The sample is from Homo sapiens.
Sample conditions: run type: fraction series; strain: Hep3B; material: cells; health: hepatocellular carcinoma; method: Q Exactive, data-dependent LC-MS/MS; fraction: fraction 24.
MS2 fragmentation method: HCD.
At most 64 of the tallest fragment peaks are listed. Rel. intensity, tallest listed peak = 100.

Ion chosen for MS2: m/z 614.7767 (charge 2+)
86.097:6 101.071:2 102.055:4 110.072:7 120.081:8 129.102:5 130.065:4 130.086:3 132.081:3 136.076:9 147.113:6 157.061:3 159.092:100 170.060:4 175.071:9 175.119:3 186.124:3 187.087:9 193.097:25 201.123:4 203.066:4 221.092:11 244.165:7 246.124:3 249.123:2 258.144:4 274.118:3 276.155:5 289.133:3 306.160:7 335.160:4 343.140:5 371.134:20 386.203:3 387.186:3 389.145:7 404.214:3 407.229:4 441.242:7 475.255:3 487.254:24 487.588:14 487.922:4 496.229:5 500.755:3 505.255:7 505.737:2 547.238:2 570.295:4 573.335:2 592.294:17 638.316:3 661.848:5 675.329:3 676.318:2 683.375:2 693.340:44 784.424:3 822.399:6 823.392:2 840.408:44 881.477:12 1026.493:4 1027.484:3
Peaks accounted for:
147.113,y1
276.155,y2
404.214,y3
592.294,y5
693.340,y6
840.408,y7
1026.493,y8
203.066,b2
389.145,b3
129.102,y1-H2O
130.086,y1-NH3
258.144,y2-H2O
386.203,y3-H2O
387.186,y3-NH3
487.254,y4-H2O
675.329,y6-H2O
676.318,y6-NH3
822.399,y7-H2O
371.134,b3-H2O
175.071,a2
246.124,internal SW-CO
249.123,internal FT
274.118,internal SW
101.071,Q immonium
102.055,E immonium
120.081,F immonium
159.092,W immonium
Likeliest peptide: DSWFTSTQEK [0.99]
Formula: C54H77N13O20; Monoisotopic mass: 1227.5408 Da; Precursor mass error: -1.6 ppm; Share of listed intensity explained: 62%; Cleavages seen: 7 of 9; Organism: Homo sapiens; Neutral mass: 1227.539 Da